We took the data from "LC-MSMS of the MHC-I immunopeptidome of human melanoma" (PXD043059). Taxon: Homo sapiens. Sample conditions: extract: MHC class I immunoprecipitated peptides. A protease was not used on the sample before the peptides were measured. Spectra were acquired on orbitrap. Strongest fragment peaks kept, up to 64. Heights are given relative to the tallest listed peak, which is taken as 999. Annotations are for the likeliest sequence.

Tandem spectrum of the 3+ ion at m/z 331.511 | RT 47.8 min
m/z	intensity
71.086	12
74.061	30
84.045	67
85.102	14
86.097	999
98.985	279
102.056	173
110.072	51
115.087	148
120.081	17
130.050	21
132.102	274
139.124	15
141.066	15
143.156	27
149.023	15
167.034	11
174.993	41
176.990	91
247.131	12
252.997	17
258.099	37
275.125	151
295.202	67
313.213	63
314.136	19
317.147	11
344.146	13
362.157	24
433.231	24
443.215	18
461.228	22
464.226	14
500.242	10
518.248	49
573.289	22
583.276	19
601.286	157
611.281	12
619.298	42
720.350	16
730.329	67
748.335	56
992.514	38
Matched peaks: y1 +L at 132.10, b2 +HH at 275.13, b3 +S at 362.16, b4 +V at 461.23, b5 +G at 518.25, b6 +T at 619.30, b7 +E at 748.34, b3-H2O at 344.15, b4-H2O at 443.22, b5-H2O at 500.24, b6-H2O at 601.29, b7-H2O at 730.33, a2 at 247.13, a4 at 433.23, precursor at 992.51, T immonium at 74.06, E-H2O immonium at 84.05, L/I immonium at 86.10, E immonium at 102.06, H immonium at 110.07
ID: HHSVGTELL
Chance of being right: 99%
Calculated mass: 991.5087 Da | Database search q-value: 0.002 | Source protein: DNA-dependent protein kinase catalytic subunit (PRKDC, P78527) | Protein positions: 1476-1484 | Organism: Homo sapiens | Precursor neutral mass: 991.511 Da